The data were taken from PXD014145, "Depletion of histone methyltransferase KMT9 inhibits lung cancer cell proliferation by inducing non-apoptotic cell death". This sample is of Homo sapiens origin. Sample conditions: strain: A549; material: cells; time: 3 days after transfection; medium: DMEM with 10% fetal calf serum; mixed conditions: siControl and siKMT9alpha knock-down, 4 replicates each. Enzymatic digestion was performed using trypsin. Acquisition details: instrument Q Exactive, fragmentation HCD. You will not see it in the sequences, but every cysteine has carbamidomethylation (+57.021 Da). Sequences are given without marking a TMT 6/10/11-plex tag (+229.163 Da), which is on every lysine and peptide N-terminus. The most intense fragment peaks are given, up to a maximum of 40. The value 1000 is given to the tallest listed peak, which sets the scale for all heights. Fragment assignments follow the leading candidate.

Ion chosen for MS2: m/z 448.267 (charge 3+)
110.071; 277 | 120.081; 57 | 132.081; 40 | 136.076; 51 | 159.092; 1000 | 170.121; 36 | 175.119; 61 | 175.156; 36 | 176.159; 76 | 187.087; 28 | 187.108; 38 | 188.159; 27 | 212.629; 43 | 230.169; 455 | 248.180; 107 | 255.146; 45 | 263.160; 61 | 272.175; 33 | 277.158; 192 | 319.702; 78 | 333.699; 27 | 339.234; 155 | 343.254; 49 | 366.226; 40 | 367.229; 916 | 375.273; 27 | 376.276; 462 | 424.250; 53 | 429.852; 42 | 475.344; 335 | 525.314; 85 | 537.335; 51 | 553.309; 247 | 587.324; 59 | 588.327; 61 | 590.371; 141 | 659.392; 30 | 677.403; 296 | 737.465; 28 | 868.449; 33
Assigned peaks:
- 376.276: y1
- 475.344: y2
- 590.371: y3
- 677.403: y4
- 367.229: b1
- 553.309: b2
- 277.158: b2^2+
- 333.699: b3^2+
- 868.449: b5
- 659.392: y4-H2O
- 339.234: a1
- 525.314: a2
- 110.071: imm H
- 159.092: imm W
- 230.169: whole tag
Top candidate: HWLSDVK
Confidence: 0.99
Modifications: only the fixed ones; Molecular formula: C57[13C]8H101N13[15N]2O15; Intensity explained: 79%; Taxon: Homo sapiens; Measured neutral mass: 1341.779 Da